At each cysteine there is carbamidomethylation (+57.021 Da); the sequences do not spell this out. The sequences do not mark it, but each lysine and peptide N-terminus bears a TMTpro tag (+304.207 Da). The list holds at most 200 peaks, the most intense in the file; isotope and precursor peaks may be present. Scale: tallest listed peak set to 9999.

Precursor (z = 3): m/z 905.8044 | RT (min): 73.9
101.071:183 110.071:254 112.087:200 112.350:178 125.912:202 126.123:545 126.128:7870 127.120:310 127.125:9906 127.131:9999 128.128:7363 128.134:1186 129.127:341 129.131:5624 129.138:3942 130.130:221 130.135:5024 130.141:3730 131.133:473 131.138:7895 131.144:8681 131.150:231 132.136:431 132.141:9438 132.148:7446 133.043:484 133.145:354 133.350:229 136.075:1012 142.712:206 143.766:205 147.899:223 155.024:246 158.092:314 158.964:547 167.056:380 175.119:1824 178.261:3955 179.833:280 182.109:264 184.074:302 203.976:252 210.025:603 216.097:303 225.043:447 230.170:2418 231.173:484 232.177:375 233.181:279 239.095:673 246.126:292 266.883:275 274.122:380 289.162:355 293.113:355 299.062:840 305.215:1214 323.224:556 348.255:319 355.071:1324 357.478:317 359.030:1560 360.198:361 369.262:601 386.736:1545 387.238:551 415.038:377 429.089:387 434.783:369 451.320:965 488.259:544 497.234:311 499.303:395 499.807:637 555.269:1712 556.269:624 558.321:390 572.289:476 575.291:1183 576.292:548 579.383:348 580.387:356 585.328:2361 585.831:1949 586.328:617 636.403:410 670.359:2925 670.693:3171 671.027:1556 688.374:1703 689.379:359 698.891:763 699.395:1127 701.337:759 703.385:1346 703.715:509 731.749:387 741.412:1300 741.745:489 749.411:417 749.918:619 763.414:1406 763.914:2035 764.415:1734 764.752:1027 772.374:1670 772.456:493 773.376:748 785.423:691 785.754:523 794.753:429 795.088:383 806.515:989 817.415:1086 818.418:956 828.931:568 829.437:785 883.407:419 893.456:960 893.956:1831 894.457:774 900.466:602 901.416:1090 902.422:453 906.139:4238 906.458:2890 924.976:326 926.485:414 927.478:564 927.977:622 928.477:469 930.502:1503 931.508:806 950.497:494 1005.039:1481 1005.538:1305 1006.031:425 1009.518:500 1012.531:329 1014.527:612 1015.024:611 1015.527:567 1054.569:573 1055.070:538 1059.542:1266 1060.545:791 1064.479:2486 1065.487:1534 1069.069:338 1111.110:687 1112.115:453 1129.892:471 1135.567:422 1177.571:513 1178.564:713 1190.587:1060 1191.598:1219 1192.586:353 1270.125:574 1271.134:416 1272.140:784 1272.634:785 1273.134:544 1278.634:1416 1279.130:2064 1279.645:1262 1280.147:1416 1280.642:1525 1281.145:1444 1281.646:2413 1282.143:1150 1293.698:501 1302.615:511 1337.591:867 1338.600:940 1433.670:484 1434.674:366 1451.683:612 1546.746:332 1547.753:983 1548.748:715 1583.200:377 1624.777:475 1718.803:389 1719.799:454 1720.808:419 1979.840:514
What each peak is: y1+ +R (175.119), y2+ +N (289.162), y3+ +A (360.198), y4+ +Q (488.259), y5+ +S (575.291), y6+ +L (688.374), y7+ +Q[Deamidated] (817.415), y8+ +I (930.502), y9+ +E (1059.542), y10+ +M (1190.587), y12+ +NE (1433.670), y13+ +L (1546.746), y15+ +GD (1718.803), b1++ +K (369.262), b2++ +M (434.783), b3++ +E (499.303), b5++ +GD (585.328), b7++ +LN (698.891), b8++ +E (763.414), b9++ +M (828.931), b10++ +E (893.456), b12++ +IQ[Deamidated] (1014.527), y1-NH3+ (158.092), y6-H2O+ (670.359), imm Q (101.071), imm R-NH3 (112.087), tag ion (305.215), tag reporter (126.123), tag reporter (126.128), tag reporter (127.120), tag reporter (127.125), tag reporter (127.131), tag reporter (128.128), tag reporter (128.134), tag reporter (129.127), tag reporter (129.131), tag reporter (129.138), tag reporter (130.130), tag reporter (130.135), tag reporter (130.141), tag reporter (131.133), tag reporter (131.138), tag reporter (131.144), tag reporter (131.150), tag reporter (132.136), tag reporter (132.141), tag reporter (132.148), tag reporter (133.145), y5+ isotope (576.292), b5++ isotope (585.831), b5++ 2nd isotope (586.328), y6+ isotope (689.379), b7++ isotope (699.395), b8++ isotope (763.914), b8++ 2nd isotope (764.415), y7+ isotope (818.418), b9++ isotope (829.437), b10++ isotope (893.956), b10++ 2nd isotope (894.457), y8+ isotope (931.508), b12++ isotope (1015.024), b12++ 2nd isotope (1015.527), y9+ isotope (1060.545), y10+ isotope (1191.598), y12+ isotope (1434.674), y15+ isotope (1719.799), y15+ 2nd isotope (1720.808)
ID: KMEGDLNEMEIQ[Deamidated]LSQANR - 0.99
Modifications: deamidation on Q12 | Chemical formula: C101[13C]14H193N27[15N]4O39S2 | Calculated mass: 2714.3864 Da | Precursor error: +1.8 ppm | Cleavages seen: 16 of 17 | Order not shown by the fragments: G4-D5

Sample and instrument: The sample was prepared from Mus musculus. Digest: trypsin. Fragment spectra were generated by HCD and measured on Orbitrap Fusion Lumos.